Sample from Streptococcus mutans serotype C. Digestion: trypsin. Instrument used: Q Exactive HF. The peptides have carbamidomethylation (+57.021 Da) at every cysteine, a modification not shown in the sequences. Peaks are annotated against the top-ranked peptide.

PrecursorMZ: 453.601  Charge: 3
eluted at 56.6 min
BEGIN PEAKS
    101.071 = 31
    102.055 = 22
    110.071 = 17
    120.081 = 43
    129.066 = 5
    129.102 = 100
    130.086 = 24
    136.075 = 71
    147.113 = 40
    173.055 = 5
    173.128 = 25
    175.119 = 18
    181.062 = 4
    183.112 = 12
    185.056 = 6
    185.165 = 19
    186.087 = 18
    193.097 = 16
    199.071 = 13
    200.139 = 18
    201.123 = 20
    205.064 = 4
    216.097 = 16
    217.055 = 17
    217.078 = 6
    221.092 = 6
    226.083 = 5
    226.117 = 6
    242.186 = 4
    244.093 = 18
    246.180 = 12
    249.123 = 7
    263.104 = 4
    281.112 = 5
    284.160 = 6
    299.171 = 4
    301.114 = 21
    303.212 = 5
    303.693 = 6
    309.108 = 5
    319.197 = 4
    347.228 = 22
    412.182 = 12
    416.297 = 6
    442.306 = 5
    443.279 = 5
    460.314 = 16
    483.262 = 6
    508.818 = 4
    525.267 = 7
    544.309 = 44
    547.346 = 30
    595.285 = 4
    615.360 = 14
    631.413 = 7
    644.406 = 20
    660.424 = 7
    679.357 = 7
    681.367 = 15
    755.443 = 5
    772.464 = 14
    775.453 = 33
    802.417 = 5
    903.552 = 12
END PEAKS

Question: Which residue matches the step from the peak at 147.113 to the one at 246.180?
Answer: The separation is 99.067, consistent with valine (V) at residue mass 99.068.

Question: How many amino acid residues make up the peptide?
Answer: Its length is 12 residues.

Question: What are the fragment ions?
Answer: 102.055 immonium E; 129.102 y1-H2O; 130.086 y1-NH3; 147.113 y1; 216.097 a2; 226.083 b2-H2O; 244.093 b2; 246.180 y2; 284.160 b5-NH3++; 347.228 y3; 442.306 y4-H2O; 443.279 y4-NH3; 460.314 y4; 508.818 y9++; 547.346 y5; 660.424 y6; 775.453 y7; 903.552 y8

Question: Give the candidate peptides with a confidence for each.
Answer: NEVLKDISLTVK
ID confidence: very high, 99%
Likely interfering peptide: DGQVIGYLGQVHPQTAK (4+, m/z 453.49): 173.055 b2; 301.114 b3; 319.197 y3; 544.309 y5; 681.367 y6